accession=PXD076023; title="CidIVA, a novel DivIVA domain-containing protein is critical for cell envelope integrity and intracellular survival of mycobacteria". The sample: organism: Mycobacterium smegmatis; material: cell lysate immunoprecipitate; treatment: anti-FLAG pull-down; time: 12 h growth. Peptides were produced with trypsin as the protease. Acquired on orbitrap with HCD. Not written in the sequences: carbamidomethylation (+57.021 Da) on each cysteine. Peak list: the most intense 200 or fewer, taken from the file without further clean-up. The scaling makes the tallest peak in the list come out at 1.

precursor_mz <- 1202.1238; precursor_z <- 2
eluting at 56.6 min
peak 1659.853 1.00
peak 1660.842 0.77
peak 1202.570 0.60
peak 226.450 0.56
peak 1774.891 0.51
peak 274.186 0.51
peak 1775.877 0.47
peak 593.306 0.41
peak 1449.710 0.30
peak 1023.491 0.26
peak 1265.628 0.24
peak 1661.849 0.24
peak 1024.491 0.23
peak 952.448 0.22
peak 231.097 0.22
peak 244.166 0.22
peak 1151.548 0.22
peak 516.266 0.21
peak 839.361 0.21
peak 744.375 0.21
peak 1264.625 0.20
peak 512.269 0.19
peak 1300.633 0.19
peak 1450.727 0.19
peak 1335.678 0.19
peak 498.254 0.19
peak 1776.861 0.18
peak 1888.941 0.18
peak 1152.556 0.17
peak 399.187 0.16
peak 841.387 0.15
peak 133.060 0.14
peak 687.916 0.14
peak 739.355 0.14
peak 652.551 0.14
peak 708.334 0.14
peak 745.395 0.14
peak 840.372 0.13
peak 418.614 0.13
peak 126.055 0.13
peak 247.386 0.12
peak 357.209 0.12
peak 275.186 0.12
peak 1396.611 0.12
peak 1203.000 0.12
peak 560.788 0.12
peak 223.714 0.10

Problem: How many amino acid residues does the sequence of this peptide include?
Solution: Length: 22 residues.

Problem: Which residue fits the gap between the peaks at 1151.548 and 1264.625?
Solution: For a gap of 113.077, the match is leucine or isoleucine (L/I), with residue mass 113.084.

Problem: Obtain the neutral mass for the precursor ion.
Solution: Computed: 2402.233 Da. Method: (m/z − 1.00728) × 2.

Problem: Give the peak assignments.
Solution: 274.186: y(2) +VR; 593.306: y(5) +GFD; 708.334: y(6) +D; 839.361: y(7) +M; 952.448: y(8) +L; 1023.491: y(9) +A; 1151.548: y(10) +Q; 1264.625: y(11) +L; 1335.678: y(12) +A; 1449.710: y(13) +N; 1659.853: y(15) +PI; 1774.891: y(16) +D; 516.266: b(5); 744.375: b(7) +ID; 498.254: b(5)-18; 231.097: int TE; 1024.491: y(9) 13C; 1152.556: y(10) 13C; 1265.628: y(11) 13C; 1660.842: y(15) 13C; 1661.849: y(15) 13C2

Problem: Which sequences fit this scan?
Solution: VSVTEIDPINALQALMDGFDVR (fairly confident)